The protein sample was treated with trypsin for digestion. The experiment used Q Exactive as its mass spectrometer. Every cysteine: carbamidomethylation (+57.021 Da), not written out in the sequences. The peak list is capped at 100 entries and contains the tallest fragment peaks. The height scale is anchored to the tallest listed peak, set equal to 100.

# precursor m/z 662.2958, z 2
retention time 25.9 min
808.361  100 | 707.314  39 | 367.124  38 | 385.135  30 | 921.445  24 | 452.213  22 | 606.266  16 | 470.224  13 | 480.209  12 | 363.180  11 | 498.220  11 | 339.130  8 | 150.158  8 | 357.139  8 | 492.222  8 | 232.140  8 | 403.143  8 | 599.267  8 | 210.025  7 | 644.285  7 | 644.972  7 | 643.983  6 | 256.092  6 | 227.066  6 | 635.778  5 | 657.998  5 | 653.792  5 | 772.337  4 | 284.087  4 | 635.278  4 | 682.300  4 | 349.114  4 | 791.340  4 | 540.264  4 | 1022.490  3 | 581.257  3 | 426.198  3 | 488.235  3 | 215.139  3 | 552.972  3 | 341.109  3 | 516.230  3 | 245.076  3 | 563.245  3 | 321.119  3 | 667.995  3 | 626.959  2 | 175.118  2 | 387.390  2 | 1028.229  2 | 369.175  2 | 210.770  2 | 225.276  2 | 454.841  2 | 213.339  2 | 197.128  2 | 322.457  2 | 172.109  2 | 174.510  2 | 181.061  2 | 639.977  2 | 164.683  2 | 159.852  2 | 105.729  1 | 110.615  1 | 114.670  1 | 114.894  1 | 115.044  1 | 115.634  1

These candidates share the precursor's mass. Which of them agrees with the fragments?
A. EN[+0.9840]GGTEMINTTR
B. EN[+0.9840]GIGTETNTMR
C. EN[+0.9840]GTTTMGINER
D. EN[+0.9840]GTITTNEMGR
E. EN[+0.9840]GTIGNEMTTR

Answer: D
b and y ions with a match: 4 for A, 4 for B, 6 for C, 13 for D and 8 for E.

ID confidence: confident, 98%
Peaks accounted for: 808.361 y7; 707.314 y6; 385.135 b4-H2O; 921.445 y8; 606.266 y5; 363.180 y3; 498.220 b5-H2O; 492.222 y4; 232.140 y2; 403.143 b4; 599.267 b6-H2O; 227.066 b2-H2O; 284.087 b3-H2O; 791.340 y7-NH3; 540.264 y10++; 1022.490 y9; 488.235 a5; 215.139 internal-TI; 516.230 b5; 245.076 b2; 175.118 y1; 197.128 internal-TI-H2O